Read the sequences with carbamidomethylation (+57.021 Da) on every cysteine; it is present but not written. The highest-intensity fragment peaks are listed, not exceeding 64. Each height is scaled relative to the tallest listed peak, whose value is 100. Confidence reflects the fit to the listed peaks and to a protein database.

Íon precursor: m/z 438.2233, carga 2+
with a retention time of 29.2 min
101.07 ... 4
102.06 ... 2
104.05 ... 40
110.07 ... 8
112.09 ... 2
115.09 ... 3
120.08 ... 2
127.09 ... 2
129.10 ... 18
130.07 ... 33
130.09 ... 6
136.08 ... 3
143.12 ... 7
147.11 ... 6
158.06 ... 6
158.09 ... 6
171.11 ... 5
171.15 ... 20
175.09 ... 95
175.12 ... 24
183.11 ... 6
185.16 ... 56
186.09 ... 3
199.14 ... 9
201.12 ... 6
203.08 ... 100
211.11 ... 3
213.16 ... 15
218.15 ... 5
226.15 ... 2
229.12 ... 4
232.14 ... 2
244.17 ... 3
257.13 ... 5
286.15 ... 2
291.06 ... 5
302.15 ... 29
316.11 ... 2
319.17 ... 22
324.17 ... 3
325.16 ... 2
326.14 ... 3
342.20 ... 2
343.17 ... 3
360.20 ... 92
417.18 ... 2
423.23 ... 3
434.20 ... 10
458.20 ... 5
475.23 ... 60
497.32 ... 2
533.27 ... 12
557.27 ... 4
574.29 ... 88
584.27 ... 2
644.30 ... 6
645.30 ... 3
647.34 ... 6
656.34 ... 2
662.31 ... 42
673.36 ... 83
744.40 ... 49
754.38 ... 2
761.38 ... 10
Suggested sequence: MAVVDGQR
Reliability: 99%
Modified residues: none | Calculated monoisotopic mass: 874.4331 Da | Intensity explained: 69% | Cleavages seen: 6 of 7 | Species: Mus musculus | Neutral mass: 874.432 Da | Order not fixed by the main ion series: G6-Q7
Peak labels: y1 (175.12), y3 (360.20), y4 (475.23), y5 (574.29), y6 (673.36), y7 (744.40), b2 (203.08), b3 (302.15), y1-NH3 (158.09), y2-NH3 (286.15), y3-NH3 (343.17), y4-NH3 (458.20), y5-NH3 (557.27), y6-NH3 (656.34), a2 (175.09), int(AV-CO) (143.12), int(AV) (171.11), int(VV-CO) (171.15), int(GQ) (186.09), int(VV) (199.14), imm. Q (101.07), imm. M (104.05), imm. R-NH3 (112.09)

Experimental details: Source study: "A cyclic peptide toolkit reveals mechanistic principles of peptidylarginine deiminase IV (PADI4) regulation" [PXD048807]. Sample species: Mus musculus. Recorded for this sample: strain: E14 mouse embryonic stem cells; material: cell lysate; genotype: stable expression of human PADI4; extract: cyclic peptide pull-down. For digestion, trypsin was used. Peptides were fragmented with HCD and the spectra were recorded on Q Exactive.